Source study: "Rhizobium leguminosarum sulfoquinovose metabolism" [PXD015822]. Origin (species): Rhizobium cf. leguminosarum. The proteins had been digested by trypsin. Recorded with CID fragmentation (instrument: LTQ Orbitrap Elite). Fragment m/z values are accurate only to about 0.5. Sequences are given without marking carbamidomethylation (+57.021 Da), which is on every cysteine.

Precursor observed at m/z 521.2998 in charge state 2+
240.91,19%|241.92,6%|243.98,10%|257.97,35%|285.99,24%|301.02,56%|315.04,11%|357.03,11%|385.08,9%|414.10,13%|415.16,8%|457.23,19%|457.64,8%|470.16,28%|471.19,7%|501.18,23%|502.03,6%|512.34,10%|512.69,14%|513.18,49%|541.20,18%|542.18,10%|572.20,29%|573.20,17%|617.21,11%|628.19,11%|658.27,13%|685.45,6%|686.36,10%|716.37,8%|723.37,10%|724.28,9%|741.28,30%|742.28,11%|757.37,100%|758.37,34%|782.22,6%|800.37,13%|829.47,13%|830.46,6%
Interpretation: GALDIASLPGK (99%)
PTMs: none; Error: -1.5 ppm; Bonds covered: 7 of 10
Fragment assignments:
301.02 → y3
741.28 → b8
572.20 → y6
470.16 → b5
501.18 → y5
457.23 → y9^2
541.20 → b6
800.37 → y8
414.10 → y4
742.28 → b8 isotope
357.03 → b4
628.19 → b7
723.37 → b8-H2O
512.34 → precursor-H2O^2
471.19 → b5 isotope
782.22 → y8-H2O
502.03 → y5 isotope
685.45 → y7